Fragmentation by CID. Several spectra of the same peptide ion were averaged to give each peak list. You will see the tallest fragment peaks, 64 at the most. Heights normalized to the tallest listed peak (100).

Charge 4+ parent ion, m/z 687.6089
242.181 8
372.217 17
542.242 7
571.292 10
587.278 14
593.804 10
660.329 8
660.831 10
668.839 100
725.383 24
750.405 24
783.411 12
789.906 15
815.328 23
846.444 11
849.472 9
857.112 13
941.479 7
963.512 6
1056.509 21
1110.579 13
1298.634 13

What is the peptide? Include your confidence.
LKPDTVEGTDIEIPEFNVSYKPQK [99%]

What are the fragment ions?
- 242.181: b2
- 372.217: y3
- 542.242: PDTVE internal
- 587.278: PEFNV internal
- 660.329: y11-NH3 2+
- 660.831: y11-NH3 2+ M+1
- 668.839: y11 2+
- 725.383: y12 2+
- 750.405: y6
- 783.411: b7
- 789.906: y13 2+
- 846.444: y14 2+
- 849.472: y7
- 941.479: b9
- 963.512: y8
- 1056.509: b10
- 1110.579: y9
- 1298.634: b12

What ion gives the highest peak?
It is y11 2+ at m/z 668.839: the last 11 residues (PEFNVSYKPQK), charge 2+.

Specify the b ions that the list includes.
b2, b7, b9, b10 and b12.